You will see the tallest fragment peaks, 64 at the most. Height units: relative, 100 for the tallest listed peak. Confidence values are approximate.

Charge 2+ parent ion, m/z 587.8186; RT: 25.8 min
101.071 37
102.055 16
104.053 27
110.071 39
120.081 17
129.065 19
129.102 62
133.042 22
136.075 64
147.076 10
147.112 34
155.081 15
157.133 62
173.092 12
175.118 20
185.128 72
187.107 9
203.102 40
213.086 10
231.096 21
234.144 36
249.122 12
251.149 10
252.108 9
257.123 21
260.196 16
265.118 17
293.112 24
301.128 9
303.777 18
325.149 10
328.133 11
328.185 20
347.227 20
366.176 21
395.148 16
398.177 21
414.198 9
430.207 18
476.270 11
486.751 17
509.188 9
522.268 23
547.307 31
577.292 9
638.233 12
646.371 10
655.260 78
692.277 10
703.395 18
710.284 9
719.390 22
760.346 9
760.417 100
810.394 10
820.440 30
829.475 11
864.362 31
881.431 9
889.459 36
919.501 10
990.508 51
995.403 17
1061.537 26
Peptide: IATEGGVAEISK
Certainty: 99%
Formula: C50H87N13O19
Theoretical neutral mass: 1173.6241 Da
Precursor mass error: -1.3 ppm
Matched intensity: 42%
Bonds covered: 11 of 11
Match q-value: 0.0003
From protein: Uncharacterized protein LOC116293538 isoform X1 (LOC116293538, A0A6P8HKE0)
Location: 559-570
Stretches of unproven order: none
Peak labels:
y8: 760.417
b2: 185.128
a2: 157.133
y1-H2O: 129.102
y10: 990.508
y2: 234.144
y9: 889.459
y1: 147.112
y5: 547.307
y11: 1061.537
y11-H2O^2+: 522.268
y3: 347.227
y7: 703.395
y10-H2O^2+: 486.751
Imm-E: 102.055
y4: 476.270
b9-H2O: 810.394
y6: 646.371
Apparently also in the isolation window: AGQVTAVSLDSK (2+, m/z 588.32): b2 129.065, b3 257.123, y7 719.390, y8 820.440, y9 919.501

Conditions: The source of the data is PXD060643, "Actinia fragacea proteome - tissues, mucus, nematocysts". Species of origin: Actinia fragacea. Sample details: extract: SDT buffer protein extract, trypsin digest. Protein digestion was performed with trypsin. Fragment spectra were generated by HCD and measured on Q Exactive HF.